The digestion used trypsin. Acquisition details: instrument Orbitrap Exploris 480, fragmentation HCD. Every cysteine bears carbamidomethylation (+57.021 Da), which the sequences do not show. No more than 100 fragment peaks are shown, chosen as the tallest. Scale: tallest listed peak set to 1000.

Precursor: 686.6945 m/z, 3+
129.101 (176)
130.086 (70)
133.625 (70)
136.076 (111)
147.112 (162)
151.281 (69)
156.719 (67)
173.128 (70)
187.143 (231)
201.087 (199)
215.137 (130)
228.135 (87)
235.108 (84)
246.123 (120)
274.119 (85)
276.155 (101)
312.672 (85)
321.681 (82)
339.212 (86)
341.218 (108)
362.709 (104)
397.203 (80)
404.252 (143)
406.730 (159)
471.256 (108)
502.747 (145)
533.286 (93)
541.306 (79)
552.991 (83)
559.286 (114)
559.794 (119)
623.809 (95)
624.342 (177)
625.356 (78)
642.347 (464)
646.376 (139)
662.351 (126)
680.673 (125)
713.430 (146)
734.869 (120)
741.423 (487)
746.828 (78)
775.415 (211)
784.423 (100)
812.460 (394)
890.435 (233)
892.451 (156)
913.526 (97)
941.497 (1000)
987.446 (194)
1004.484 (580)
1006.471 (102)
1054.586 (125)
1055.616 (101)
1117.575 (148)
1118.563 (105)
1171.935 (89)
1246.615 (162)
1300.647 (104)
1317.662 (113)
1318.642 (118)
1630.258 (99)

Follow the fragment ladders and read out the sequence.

Taking the precursor at m/z 686.6945 with its charge of 3+, we get a neutral mass of 2057.062 Da.

We read the y series from the C-terminus, starting from water plus a proton (19.018):
y1 147.112: +128.094 = K
y2 276.155: +129.043 = E
y3 404.252: +128.097 = K
y4 533.286: +129.034 = E
y5 646.376: +113.090 = L/I
y6 775.415: +129.039 = E
y7 890.435: +115.020 = D
y8 1004.484: +114.049 = N
y9 1117.575: +113.091 = L/I
y10 1246.615: +129.040 = E
y11 1317.662: +71.047 = A
From the end of the y ladder to the whole peptide (MH+): 740.41 = an unassigned stretch

b ions in order from the N-terminus, measured from a proton (1.007):
b(n) 541.306: +540.299 = an unassigned stretch
b(n) 642.347: +101.041 = T
b(n) 741.423: +99.076 = V
b(n) 812.460: +71.037 = A
b(n) 941.497: +129.037 = E
b(n) 1054.586: +113.089 = L/I

What the steps support is [540.299]TVAELNDELEKEK; they leave the rest open. Read L as L or I.

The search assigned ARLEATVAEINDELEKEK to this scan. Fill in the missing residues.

ARLEA weighs 540.302, for the gap of 540.299.
Whole peptide: calculated 2057.064 Da, measured 2057.062.

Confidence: 99%
Marked peaks: 129.101 = y1-18; 130.086 = y1-17; 147.112 = y1; 201.087 = internal EA; 228.135 = internal IN; 276.155 = y2; 312.672 = b6-18^2+; 321.681 = b6^2+; 362.709 = b7-17^2+; 404.252 = y3; 406.730 = b8^2+; 471.256 = b9^2+; 502.747 = y8^2+; 533.286 = y4; 541.306 = b5; 559.286 = y9^2+; 623.809 = y10^2+; 624.342 = b6-18; 642.347 = b6; 646.376 = y5; 713.430 = a7; 741.423 = b7; 775.415 = y6; 812.460 = b8; 890.435 = y7; 941.497 = b9; 987.446 = y8-17; 1004.484 = y8; 1054.586 = b10; 1117.575 = y9; 1246.615 = y10; 1317.662 = y11